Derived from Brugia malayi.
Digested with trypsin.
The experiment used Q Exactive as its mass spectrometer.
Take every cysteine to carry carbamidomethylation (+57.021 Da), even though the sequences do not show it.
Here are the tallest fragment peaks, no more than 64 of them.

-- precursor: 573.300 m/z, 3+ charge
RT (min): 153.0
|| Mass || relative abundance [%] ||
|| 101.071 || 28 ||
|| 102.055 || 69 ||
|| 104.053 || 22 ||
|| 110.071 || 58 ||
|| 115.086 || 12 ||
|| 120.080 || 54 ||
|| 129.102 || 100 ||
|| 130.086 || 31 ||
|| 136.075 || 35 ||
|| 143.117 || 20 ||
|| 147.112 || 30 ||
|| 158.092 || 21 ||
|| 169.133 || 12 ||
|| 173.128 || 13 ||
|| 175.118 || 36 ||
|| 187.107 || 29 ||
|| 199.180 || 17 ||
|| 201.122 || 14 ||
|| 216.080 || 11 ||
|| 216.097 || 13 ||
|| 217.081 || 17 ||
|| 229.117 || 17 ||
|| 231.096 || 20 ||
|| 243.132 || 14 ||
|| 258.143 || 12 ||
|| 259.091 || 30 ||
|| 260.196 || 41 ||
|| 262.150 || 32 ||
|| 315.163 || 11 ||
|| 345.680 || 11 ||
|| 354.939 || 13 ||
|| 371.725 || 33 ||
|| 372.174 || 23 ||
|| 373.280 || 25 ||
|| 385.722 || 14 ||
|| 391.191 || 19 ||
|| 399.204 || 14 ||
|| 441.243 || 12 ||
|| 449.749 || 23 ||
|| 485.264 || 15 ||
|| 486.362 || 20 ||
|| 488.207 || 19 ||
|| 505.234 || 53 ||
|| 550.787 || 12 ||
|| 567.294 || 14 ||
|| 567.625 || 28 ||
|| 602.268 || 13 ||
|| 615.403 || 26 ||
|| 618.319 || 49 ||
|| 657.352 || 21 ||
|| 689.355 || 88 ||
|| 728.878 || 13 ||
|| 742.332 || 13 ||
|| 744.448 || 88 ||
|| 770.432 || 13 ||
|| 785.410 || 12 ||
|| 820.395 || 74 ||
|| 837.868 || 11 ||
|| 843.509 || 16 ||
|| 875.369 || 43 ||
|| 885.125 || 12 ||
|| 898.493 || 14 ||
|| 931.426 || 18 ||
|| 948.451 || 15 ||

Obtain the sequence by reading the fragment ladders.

With a charge of 3+, the precursor at m/z 573.300 amounts to 1716.878 Da as a neutral molecule.

The y series goes from the C-terminus, and its starting value is water plus a proton (19.018):
y1 175.118: +156.100 = R
y2 262.150: +87.032 = S
y3 391.191: +129.041 = E
y4 505.234: +114.043 = N
y5 618.319: +113.085 = L/I
y6 689.355: +71.036 = A
y7 820.395: +131.040 = M
y8 948.451: +128.056 = Q
How far from the last y ion to MH+? 769.43 = a stretch of undetermined residues

b series, N-terminal residue first, counted from a proton (1.007):
b? 657.352: +656.345 = a stretch of undetermined residues
b? 770.432: +113.080 = L/I
b? 898.493: +128.061 = Q

These singly charged ions give only part of the sequence: <gap 656.345>LQMALNESR. L = Leu or Ile.

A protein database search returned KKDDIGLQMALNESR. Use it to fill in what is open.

KKDDIG weighs 656.349, for the gap of 656.345.
Its calculated mass is 1716.883 Da, and the precursor gives 1716.878.

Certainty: 0.99
Ion assignments:
- 101.071: imm(Q)
- 102.055: imm(E)
- 104.053: imm(M)
- 129.102: b2++
- 158.092: y1-NH3
- 175.118: y1
- 201.122: internal DI-CO
- 217.081: internal ES
- 229.117: internal DI
- 262.150: y2
- 385.722: b7++
- 391.191: y3
- 441.243: b8-NH3++
- 449.749: b8++
- 488.207: y4-NH3
- 505.234: y4
- 550.787: b10++
- 567.294: p-H2O+++
- 567.625: p-NH3+++
- 618.319: y5
- 657.352: b6
- 689.355: y6
- 728.878: b13++
- 770.432: b7
- 820.395: y7
- 898.493: b8
- 931.426: y8-NH3
- 948.451: y8